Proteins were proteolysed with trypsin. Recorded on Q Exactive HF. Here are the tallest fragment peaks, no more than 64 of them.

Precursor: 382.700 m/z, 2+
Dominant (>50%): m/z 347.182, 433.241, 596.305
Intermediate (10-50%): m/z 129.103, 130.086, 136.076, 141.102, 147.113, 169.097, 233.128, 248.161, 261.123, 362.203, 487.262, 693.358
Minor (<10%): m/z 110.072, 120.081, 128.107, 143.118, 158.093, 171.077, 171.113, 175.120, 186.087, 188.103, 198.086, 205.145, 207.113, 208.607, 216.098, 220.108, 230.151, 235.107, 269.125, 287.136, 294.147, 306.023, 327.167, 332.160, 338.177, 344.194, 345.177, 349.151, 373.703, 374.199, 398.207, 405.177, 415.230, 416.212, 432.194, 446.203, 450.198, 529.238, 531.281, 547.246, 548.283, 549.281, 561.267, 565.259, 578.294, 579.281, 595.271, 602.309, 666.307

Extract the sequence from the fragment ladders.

The precursor is at m/z 382.700, its charge is 2+, and its neutral mass is 763.385 Da.

From the C-terminus, the y series, with water plus one proton (19.018) as its origin:
y1 147.113: +128.095 = K
y2 248.161: +101.048 = T
y3 362.203: +114.042 = N
y4 433.241: +71.038 = A
y5 596.305: +163.064 = Y
y6 693.358: +97.053 = P
Intact peptide (MH+) less the final y ion: 71.03 = A

Here is the b series, read from the N-terminus and starting from a proton (1.007):
b2 169.097: +168.090 = a mass that would fit A + P
b3 332.160: +163.063 = Y

The matching peptide is APYANTK; 763.386 Da is its calculated mass.

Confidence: 0.99
Annotation:
* 147.113 = y1
* 248.161 = y2
* 362.203 = y3
* 433.241 = y4
* 596.305 = y5
* 693.358 = y6
* 347.182 = y6²⁺
* 169.097 = b2
* 332.160 = b3
* 129.103 = y1-H2O
* 130.086 = y1-NH3
* 230.151 = y2-H2O
* 344.194 = y3-H2O
* 345.177 = y3-NH3
* 415.230 = y4-H2O
* 416.212 = y4-NH3
* 578.294 = y5-H2O
* 579.281 = y5-NH3
* 338.177 = y6-H2O²⁺
* 141.102 = a2
* 158.093 = internal AN-CO
* 186.087 = internal AN
* 188.103 = internal NT-CO
* 198.086 = internal NT-H2O
* 207.113 = internal YA-CO
* 216.098 = internal NT
* 233.128 = internal PY-CO
* 235.107 = internal YA
* 261.123 = internal PY
* 269.125 = internal ANT-H2O
* 287.136 = internal ANT
* 349.151 = internal YAN
* 446.203 = internal PYAN
* 450.198 = internal YANT
* 136.076 = immonium Y